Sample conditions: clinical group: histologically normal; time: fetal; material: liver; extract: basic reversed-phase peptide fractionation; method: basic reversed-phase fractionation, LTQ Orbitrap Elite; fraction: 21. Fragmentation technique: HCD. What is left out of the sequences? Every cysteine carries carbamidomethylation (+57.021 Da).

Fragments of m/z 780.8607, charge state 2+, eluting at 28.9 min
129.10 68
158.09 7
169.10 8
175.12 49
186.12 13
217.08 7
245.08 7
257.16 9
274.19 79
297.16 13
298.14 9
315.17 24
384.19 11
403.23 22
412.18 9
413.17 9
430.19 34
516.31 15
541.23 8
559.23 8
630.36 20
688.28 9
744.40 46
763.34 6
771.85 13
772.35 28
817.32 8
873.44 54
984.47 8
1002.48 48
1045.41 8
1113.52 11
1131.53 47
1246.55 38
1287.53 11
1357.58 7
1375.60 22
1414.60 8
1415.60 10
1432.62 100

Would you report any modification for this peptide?
No, there is none to report.

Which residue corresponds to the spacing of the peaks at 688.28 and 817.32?
The observed gap, 129.04, agrees with the residue mass of glutamate (E), 129.04.

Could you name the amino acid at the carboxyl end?
Arginine [R].

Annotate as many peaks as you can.
y1 +R (175.12), y2 +V (274.19), y3 +E (403.23), y4 +L (516.31), y5 +N (630.36), y6 +N (744.40), y7 +E (873.44), y8 +E (1002.48), y9 +E (1131.53), y10 +D (1246.55), y11 +E (1375.60), y12 +G (1432.62), b2 +KG (186.12), b3 +E (315.17), b4 +D (430.19), b5 +E (559.23), b6 +E (688.28), b7 +E (817.32), b9 +NN (1045.41), b11 +LE (1287.53), y1-17 (158.09), y2-17 (257.16), y8-18 (984.47), y9-18 (1113.52), y11-18 (1357.58), y12-18 (1414.60), y12-17 (1415.60), b2-17 (169.10), b3-18 (297.16), b3-17 (298.14), b4-18 (412.18), b4-17 (413.17), b5-18 (541.23), precursor-18^2 (771.85), precursor-17^2 (772.35), int. ED-28 (217.08), int. ED (245.08)

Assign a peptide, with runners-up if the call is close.
KGEDEEENNLEVR
How sure: secure
Alternative assignments: none found